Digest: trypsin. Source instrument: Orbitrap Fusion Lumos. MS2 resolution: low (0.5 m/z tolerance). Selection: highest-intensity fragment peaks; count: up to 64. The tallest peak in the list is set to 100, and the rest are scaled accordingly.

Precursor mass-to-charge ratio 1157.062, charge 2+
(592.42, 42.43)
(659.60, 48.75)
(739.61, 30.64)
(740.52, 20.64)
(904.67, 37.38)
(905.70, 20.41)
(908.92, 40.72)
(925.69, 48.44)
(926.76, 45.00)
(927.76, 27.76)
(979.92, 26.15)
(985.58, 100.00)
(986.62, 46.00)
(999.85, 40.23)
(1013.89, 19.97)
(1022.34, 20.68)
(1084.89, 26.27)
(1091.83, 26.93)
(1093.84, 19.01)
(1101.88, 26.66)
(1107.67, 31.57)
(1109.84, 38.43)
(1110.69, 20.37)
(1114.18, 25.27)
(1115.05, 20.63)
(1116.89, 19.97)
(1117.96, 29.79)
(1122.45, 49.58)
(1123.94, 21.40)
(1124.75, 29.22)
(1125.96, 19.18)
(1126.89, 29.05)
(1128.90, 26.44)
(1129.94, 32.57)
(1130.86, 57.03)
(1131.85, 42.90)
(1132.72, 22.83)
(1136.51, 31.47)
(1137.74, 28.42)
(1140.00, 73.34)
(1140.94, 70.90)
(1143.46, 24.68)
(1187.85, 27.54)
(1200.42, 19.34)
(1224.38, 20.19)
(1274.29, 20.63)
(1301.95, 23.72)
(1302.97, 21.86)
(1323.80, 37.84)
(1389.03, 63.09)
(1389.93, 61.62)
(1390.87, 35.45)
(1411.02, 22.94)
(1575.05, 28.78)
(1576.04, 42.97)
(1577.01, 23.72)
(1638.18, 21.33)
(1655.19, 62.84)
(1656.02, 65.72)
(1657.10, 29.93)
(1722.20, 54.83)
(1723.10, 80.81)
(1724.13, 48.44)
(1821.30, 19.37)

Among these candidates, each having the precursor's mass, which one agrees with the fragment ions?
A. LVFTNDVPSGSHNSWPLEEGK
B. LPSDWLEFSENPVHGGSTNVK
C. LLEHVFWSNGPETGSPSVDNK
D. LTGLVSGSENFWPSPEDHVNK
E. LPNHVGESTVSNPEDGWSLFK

C = LLEHVFWSNGPETGSPSVDNK. Matched fragment ions of the b and y series: 2 for A, 2 for B, 15 for C, 3 for D and 3 for E.

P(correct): 99%
Identified fragments: y6+ 659.60, y9+ 904.67, y11+ 1130.86, y12+ 1187.85, y13+ 1301.95, y14+ 1389.03, y15+ 1575.05, y16+ 1722.20, y18++ 979.92, b5+ 592.42, b6+ 739.61, b7+ 925.69, b9+ 1126.89, b15+ 1655.19, y20-H2O++ 1091.83, b9-NH3+ 1109.84, y17+ or b17-H2O+ 1821.30, y9+ isotope 905.70, b9-NH3+ isotope 1110.69, y11+ isotope 1131.85, y13+ isotope 1302.97, y14+ isotope 1389.93, b15+ isotope 1656.02